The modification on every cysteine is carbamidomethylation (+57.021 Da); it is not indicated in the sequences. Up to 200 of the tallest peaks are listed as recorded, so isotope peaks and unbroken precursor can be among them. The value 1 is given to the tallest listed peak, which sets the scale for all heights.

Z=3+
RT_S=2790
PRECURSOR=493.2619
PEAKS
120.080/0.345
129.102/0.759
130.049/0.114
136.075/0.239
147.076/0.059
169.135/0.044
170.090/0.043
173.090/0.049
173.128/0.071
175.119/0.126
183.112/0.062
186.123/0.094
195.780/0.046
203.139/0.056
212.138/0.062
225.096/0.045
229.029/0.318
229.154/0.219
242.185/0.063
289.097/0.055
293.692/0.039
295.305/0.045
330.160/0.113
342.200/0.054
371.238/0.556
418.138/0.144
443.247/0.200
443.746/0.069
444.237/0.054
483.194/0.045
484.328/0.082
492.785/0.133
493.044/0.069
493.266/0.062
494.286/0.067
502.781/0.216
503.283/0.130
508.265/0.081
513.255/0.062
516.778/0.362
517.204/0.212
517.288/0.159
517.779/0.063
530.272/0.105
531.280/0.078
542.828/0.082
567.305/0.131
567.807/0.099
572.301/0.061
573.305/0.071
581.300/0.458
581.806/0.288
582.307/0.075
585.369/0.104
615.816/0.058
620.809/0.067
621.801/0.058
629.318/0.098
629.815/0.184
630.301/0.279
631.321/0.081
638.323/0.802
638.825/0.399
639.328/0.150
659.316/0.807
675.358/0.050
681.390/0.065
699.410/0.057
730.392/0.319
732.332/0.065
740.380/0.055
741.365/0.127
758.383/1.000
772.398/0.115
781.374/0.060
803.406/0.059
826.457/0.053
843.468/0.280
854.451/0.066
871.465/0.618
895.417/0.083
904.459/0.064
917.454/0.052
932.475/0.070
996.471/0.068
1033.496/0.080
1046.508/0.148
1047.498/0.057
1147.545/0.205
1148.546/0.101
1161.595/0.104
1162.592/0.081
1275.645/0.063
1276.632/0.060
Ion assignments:
y2	203.14
b8^2	443.25
b9^2	516.78
b10	1161.60
b10^2	581.30
b11	1275.65
b11^2	638.32
y8-NH3	917.45
y11-H2O^2	615.82
b2-H2O	212.14
b6-NH3^2	342.20
b9-NH3^2	508.27
b10-H2O^2	572.30
b11-H2O^2	629.32
b11-NH3^2	629.82
imm F	120.08
b8^2+i	443.75
b10^2+i	581.81
b10^2+2i	582.31
b11^2+i	638.83
b11^2+2i	639.33
b10+i	1162.59
Candidate sequences:
* KTSNIRANFENLA	probable
PTMs: none; Molecular formula: C63H104N20O21; Mass error: -3.1 ppm; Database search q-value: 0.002; Protein's organism: Homo sapiens

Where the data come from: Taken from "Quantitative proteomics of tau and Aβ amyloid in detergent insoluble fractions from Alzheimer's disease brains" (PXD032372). Sampled organism(s): Homo sapiens. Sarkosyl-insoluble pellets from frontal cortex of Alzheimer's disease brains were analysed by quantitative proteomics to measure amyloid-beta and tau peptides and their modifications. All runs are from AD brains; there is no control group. Sample details: material: frontal cortex; clinical group: Alzheimer's disease. Digestion was done with Lys-N. Note that the data were acquired on Orbitrap Eclipse with HCD fragmentation.